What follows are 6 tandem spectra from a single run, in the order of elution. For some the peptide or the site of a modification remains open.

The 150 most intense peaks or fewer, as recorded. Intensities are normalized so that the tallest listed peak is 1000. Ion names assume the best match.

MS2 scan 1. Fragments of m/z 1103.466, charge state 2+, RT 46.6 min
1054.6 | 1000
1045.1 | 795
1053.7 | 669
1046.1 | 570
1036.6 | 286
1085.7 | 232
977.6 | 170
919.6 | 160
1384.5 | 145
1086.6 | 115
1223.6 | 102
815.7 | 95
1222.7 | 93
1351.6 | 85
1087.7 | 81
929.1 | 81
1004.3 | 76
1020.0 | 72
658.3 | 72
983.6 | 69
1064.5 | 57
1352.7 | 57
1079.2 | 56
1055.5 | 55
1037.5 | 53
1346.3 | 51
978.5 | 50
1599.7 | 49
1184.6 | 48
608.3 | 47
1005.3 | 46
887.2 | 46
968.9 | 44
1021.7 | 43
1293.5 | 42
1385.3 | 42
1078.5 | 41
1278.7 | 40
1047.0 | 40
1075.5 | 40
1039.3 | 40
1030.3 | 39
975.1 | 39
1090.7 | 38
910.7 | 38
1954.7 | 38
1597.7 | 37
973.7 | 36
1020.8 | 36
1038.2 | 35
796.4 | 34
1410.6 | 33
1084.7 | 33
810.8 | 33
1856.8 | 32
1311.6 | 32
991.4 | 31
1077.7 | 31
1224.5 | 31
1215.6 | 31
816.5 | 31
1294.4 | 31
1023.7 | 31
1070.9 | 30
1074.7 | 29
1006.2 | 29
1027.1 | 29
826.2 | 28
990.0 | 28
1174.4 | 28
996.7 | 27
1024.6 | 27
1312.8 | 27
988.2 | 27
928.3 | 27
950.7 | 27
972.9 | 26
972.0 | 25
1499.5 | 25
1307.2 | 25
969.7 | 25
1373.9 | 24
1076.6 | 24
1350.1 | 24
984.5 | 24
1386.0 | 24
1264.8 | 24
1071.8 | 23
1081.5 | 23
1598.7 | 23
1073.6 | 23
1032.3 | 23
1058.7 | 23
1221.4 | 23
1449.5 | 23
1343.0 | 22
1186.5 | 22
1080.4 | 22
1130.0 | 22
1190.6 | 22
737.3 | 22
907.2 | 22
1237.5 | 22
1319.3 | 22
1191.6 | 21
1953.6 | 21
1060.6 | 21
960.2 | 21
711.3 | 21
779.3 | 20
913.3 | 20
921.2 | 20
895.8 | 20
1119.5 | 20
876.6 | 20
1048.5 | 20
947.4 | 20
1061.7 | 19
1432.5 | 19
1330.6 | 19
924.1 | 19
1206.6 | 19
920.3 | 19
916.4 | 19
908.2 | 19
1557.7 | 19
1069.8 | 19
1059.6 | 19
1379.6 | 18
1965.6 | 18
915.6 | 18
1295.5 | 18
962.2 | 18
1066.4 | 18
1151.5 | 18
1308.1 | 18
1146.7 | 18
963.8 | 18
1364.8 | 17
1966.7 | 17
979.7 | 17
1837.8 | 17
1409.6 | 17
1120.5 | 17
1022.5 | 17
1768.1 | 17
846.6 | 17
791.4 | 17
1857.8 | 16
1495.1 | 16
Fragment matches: {"983.6": "y11+", "977.6": "y21++", "608.3": "b6+", "796.4": "b8+ +TS", "1222.7": "b12+", "1293.5": "b13+ +A", "1085.7": "y13-H3PO4+", "779.3": "b8-NH3+", "1075.5": "b11-H2O+", "1449.5": "b15-H3PO4+", "1053.7": "precursor-H3PO4++", "984.5": "y11+ isotope", "1086.6": "y13-H3PO4+ isotope", "1294.4": "b13+ isotope"}
Interpretation: NHPGSDTSPEAEASS(+79.97)GGGGVALK with an M+1 precursor (prob. 55%); else NHPGSDTSPEAEAS(+79.97)SGGGGVALK with an M+1 precursor (prob. 25%); else N(+0.98)HPGSDTSPEAEAS(+79.97)SGGGGVALK (prob. 5%)

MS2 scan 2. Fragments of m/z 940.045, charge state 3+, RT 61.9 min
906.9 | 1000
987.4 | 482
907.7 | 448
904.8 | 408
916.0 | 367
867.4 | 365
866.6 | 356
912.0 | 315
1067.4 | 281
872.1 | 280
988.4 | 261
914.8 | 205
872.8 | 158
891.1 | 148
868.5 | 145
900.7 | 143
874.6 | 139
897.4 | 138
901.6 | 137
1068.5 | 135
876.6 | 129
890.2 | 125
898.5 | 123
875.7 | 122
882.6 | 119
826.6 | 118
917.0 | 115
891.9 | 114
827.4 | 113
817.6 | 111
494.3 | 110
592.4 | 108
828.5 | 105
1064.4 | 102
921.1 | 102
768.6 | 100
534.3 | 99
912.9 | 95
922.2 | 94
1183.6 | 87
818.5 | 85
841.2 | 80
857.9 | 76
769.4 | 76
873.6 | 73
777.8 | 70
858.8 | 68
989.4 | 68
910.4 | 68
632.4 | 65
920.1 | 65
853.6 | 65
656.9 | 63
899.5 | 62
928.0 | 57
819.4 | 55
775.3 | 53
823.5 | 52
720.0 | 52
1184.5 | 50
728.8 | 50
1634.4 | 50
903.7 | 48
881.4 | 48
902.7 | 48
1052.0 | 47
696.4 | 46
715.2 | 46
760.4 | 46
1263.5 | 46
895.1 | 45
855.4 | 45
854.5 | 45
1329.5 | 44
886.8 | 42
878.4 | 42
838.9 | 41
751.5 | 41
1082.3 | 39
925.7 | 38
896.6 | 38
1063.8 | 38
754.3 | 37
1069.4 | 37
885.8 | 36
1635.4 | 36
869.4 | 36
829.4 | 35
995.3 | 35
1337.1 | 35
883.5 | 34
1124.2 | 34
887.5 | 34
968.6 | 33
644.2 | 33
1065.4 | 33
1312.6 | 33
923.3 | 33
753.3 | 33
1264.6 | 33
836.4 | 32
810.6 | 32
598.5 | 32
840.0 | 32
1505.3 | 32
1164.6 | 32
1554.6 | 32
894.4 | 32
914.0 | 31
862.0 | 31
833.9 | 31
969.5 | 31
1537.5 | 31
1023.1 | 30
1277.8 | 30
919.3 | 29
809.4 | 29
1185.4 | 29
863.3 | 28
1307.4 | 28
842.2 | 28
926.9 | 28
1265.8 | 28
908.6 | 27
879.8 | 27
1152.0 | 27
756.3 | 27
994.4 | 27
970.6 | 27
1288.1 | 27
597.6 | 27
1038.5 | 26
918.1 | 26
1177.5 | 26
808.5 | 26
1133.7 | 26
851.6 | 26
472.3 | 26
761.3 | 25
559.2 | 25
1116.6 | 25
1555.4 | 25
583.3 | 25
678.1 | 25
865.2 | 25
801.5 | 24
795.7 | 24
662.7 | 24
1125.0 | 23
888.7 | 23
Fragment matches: {"472.3": "y4+", "559.2": "y5+ +S", "775.3": "y7+ +SE", "890.2": "y8+ +D", "987.4": "y9+ +P", "494.3": "y9++", "1183.6": "y11+ +PV", "592.4": "y11++", "1312.6": "y12+ +E", "912.0": "y16++", "644.2": "b5+", "715.2": "b6+ +A", "995.3": "b8+ +S(+79.97)L", "1634.4": "b13+", "916.0": "b15++ +PV", "897.4": "b8-H3PO4+", "1064.4": "b9-H3PO4+", "817.6": "b13++ or b14-H3PO4++", "866.6": "b14++ or b15-H3PO4++", "906.9": "precursor-H3PO4+++", "988.4": "y9+ isotope", "1184.5": "y11+ isotope", "1635.4": "b13+ isotope"}
Interpretation: DENERAS(+79.97)LS(+79.97)PMDEPVPDSESPVEK with an M+1 precursor (prob. 90%); else DENERAS(+79.97)LSPMDEPVPDSES(+79.97)PVEK with an M+1 precursor (prob. 5%)

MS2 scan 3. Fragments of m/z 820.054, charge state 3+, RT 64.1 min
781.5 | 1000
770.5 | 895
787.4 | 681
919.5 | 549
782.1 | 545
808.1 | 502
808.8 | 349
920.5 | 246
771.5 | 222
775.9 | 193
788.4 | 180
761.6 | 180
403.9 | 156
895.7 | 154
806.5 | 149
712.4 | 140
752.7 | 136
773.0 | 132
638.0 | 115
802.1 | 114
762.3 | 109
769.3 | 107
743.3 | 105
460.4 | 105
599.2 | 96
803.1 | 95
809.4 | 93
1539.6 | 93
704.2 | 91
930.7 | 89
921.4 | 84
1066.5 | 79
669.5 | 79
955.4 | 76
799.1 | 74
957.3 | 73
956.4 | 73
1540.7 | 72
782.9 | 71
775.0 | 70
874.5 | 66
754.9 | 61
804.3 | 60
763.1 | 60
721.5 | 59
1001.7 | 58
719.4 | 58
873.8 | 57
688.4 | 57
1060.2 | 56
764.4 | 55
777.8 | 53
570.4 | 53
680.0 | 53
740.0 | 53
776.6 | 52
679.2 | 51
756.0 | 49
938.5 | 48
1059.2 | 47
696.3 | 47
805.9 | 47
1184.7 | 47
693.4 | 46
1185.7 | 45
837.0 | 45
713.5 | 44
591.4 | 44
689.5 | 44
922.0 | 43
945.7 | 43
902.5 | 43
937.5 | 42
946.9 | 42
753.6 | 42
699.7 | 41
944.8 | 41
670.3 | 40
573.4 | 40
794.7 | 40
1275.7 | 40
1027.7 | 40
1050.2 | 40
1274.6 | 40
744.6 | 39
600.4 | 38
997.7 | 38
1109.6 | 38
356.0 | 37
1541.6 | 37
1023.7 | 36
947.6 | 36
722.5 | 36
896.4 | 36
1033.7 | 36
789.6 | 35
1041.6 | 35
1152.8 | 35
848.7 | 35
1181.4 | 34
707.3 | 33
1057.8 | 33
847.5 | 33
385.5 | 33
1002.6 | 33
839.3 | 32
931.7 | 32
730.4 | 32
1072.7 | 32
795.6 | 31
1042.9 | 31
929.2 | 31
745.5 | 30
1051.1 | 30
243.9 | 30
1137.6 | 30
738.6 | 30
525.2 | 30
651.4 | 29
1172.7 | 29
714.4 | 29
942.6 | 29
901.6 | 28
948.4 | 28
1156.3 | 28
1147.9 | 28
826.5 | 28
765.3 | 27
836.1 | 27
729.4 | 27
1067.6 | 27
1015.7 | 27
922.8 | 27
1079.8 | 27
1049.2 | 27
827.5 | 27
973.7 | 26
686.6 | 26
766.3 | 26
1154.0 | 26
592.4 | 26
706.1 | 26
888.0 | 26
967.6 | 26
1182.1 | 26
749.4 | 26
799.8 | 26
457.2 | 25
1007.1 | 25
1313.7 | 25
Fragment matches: {"599.2": "y5+", "712.4": "y6+ +I", "826.5": "y7+ +N", "955.4": "y8+ +E", "1184.7": "y10+ +TQ", "1313.7": "y11+ +E", "1539.6": "y13+ +PE", "770.5": "y13++", "895.7": "y15++ +HI", "457.2": "b5+", "570.4": "b6+ +L", "669.5": "b7+ +V", "806.5": "b8+ +H", "403.9": "b8++", "919.5": "b9+ +I", "460.4": "b9++", "1274.6": "b12+ +PEE", "638.0": "b12++", "752.7": "b14++ +TQ", "930.7": "b17++ +ENI", "809.4": "y7-NH3+", "761.6": "y13-H2O++", "743.3": "b14-H2O++", "808.1": "b15-H2O++", "1059.2": "b20-H3PO4++", "787.4": "precursor-H3PO4+++", "600.4": "y5+ isotope", "670.3": "b7+ isotope", "713.5": "y6+ isotope", "920.5": "b9+ isotope", "1275.7": "b12+ isotope", "1540.7": "y13+ isotope"}
Interpretation: PGSSQLVHIPEETQENISTS(+79.97)PK (prob. 75%); else PGSSQLVHIPEETQENIS(+79.97)TSPK (prob. 10%); else PGSSQLVHIPEETQENIST(+79.97)SPK (prob. 10%)

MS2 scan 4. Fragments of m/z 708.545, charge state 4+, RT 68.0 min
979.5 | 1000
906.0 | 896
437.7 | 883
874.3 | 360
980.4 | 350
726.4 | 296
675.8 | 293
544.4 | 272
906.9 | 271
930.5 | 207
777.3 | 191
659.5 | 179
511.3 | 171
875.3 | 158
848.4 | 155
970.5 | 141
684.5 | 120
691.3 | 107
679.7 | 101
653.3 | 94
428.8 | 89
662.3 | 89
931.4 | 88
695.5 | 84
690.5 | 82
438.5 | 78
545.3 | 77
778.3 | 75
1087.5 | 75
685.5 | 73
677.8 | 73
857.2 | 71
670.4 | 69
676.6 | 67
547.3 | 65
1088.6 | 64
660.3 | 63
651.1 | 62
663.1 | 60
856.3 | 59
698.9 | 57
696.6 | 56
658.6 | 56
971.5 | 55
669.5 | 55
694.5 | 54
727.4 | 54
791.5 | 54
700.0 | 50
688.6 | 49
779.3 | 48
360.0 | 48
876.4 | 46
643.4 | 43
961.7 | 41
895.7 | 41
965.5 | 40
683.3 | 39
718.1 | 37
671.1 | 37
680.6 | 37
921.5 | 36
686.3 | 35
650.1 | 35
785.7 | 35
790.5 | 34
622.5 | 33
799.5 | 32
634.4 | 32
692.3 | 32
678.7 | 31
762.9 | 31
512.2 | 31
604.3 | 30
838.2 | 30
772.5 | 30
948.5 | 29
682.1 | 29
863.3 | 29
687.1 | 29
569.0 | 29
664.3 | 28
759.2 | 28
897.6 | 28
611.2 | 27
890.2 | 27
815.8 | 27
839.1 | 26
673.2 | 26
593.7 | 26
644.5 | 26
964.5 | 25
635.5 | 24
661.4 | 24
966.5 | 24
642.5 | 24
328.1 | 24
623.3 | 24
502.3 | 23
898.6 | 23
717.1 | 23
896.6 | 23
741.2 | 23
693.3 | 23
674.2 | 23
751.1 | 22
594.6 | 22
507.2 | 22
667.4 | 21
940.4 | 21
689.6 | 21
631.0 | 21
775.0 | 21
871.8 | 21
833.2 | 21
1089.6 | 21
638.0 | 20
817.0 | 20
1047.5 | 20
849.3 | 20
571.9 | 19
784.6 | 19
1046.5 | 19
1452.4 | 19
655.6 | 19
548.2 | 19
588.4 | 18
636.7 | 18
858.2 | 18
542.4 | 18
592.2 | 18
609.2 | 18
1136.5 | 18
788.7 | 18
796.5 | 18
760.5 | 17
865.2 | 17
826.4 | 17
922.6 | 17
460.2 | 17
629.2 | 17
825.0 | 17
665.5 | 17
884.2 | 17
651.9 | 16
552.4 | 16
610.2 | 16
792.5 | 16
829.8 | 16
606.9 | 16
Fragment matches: {"547.3": "y5+", "662.3": "y6+ +D", "777.3": "y7+ +D", "874.3": "y8+ +P", "437.7": "y8++", "511.3": "y9++ +F", "726.4": "b14++", "848.4": "b16++ +PF", "906.0": "b17++ +D", "979.5": "b18++ +F", "653.3": "b13-H2O++", "799.5": "b16-H3PO4++", "970.5": "b18-H2O++", "930.5": "b18-H3PO4++ or b10-H3PO4+", "684.5": "precursor-H3PO4++++", "548.2": "y5+ isotope", "778.3": "y7+ isotope", "875.3": "y8+ isotope"}
Interpretation: MGQAGS(+79.97)TISN(+0.98)SHAQPFDFPDDSQNAK (prob. 55%); else MGQAGS(+79.97)TISNSHAQ(+0.98)PFDFPDDSQNAK (prob. 30%); else MGQ(+0.98)AGS(+79.97)TISNSHAQPFDFPDDSQNAK (prob. 10%)

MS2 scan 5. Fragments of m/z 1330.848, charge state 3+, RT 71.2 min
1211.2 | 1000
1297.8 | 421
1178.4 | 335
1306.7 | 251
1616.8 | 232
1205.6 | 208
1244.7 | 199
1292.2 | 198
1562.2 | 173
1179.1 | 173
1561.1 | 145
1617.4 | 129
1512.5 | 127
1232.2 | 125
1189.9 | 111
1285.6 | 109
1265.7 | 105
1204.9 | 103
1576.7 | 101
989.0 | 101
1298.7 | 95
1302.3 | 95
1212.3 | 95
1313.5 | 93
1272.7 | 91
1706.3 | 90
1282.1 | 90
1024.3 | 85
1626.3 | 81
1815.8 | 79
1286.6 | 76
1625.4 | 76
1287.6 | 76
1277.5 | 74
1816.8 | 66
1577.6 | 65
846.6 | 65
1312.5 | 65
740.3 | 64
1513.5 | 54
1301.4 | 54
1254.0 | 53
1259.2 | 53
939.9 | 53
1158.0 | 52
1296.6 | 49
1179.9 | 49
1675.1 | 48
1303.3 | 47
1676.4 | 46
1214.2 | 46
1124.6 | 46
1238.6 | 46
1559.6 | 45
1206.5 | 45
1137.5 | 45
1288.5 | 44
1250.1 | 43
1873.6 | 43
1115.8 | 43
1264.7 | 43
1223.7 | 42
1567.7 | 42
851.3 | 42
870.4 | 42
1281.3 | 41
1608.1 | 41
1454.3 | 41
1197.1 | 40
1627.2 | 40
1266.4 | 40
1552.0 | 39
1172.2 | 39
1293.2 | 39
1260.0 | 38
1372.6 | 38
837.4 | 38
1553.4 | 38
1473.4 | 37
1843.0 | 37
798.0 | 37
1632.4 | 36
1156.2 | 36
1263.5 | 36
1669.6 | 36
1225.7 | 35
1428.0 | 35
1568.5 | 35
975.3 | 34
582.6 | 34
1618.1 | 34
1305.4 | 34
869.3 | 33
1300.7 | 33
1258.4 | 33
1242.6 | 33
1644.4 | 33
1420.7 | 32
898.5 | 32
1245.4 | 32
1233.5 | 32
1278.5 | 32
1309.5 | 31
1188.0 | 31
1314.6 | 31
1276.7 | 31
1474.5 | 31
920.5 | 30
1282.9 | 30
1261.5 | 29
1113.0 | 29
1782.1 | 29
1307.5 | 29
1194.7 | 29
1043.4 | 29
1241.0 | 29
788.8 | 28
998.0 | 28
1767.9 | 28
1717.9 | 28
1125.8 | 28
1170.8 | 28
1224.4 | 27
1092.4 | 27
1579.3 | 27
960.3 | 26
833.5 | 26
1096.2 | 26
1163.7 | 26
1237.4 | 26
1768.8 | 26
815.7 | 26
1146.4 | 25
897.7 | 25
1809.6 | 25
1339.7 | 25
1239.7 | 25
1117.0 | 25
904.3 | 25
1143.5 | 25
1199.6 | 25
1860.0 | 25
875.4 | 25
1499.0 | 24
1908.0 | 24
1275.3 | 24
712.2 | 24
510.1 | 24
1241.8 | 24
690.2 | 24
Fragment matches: {"1043.4": "y8+", "1261.5": "y10+ +AM(+15.99)", "1576.7": "y12+ +WE", "989.0": "y16++", "1024.3": "y17++ +A", "1512.5": "y25++", "1561.1": "y26++ +P", "1211.2": "y31+++", "1244.7": "y32+++ +T", "869.3": "b8+", "1205.6": "y21-H3PO4++", "1616.8": "y27-H2O++", "1706.3": "b30-H2O++", "1178.4": "y31-H3PO4+++ or y30+++", "1297.8": "precursor-H3PO4+++", "1577.6": "y12+ isotope"}
Interpretation: EETPPSVEPEEEEDTEDAGLDDWEAM(+15.99)AS(+79.97)DEEREK with an M+1 precursor (prob. 85%)

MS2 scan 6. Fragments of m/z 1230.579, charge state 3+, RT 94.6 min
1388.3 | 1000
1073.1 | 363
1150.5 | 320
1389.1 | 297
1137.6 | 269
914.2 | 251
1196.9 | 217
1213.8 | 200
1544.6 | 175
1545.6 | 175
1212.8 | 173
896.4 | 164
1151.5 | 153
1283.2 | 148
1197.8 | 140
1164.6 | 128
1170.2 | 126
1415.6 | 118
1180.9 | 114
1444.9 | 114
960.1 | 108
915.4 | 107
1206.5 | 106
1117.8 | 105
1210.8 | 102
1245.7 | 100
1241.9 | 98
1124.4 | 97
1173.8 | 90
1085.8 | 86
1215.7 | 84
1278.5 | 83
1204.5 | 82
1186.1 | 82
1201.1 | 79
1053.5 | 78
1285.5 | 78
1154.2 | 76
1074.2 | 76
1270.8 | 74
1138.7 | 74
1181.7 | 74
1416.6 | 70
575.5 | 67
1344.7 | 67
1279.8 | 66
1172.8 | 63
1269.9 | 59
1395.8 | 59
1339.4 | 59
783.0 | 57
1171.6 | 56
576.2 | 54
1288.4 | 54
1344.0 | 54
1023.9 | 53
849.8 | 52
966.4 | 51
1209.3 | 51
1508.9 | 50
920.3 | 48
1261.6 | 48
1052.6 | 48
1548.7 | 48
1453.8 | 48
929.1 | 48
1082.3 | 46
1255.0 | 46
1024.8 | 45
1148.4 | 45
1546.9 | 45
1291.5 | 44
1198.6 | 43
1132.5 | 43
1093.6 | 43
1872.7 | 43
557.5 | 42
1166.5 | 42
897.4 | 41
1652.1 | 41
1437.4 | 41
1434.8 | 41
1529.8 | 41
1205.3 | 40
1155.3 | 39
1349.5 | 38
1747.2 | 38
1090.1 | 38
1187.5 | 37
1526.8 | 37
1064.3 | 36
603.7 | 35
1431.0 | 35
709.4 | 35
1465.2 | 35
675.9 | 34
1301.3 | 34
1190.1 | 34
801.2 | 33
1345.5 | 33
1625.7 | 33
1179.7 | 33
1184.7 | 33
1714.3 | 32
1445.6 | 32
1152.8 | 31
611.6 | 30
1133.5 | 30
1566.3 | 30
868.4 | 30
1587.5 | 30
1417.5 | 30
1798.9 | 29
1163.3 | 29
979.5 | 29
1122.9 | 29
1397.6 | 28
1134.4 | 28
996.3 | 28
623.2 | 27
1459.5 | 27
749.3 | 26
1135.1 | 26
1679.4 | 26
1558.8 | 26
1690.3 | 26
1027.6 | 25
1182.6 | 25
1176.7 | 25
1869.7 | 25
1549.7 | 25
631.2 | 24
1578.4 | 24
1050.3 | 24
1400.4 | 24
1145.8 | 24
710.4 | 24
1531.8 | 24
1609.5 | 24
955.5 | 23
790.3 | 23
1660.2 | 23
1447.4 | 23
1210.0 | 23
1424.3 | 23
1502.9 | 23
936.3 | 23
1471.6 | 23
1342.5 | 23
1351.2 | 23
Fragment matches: {"1053.5": "y9+", "1150.5": "y10+ +P", "1278.5": "y12+ +GA", "1349.5": "y13+ +A", "960.1": "y19++", "1073.1": "y21++ +PE", "1137.6": "y22++ +E", "1283.2": "y25++ +GYA", "1388.3": "y27++ +PL", "1444.9": "y28++ +L", "801.2": "b8+", "914.2": "b9+ +L", "1124.4": "b11+ +PL", "1415.6": "b14+ +GYA", "1544.6": "b15+ +E", "1206.5": "b24++", "955.5": "y9-H3PO4+", "1052.6": "y10-H3PO4+", "1204.5": "y11-NH3+", "1245.7": "y24-H2O++", "896.4": "b9-H2O+", "1196.9": "b24-H2O++", "897.4": "b9-H2O+ isotope", "915.4": "b9+ isotope", "1151.5": "y10+ isotope", "1205.3": "y11-NH3+ isotope", "1416.6": "b14+ isotope", "1545.6": "b15+ isotope"}
Interpretation: EGSLGDELLPLGYAEPEPQEGASAGAPS(+79.97)PTLELASR with an M+1 precursor (prob. 40%); else EGSLGDELLPLGYAEPEPQEGASAGAPSPTLELAS(+79.97)R with an M+1 precursor (prob. 25%); else EGSLGDELLPLGYAEPEPQEGASAGAPSPT(+79.97)LELASR with an M+1 precursor (prob. 20%)

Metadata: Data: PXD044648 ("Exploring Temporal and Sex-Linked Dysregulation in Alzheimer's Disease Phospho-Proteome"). The sample was obtained from Mus musculus. The sample: material: hippocampus; time: 9 months of age; extract: TiO2-enriched phosphopeptides. The protease used was trypsin. Fragmentation: CID; instrument: LTQ Orbitrap Elite. Fragment tolerance: 0.5 m/z.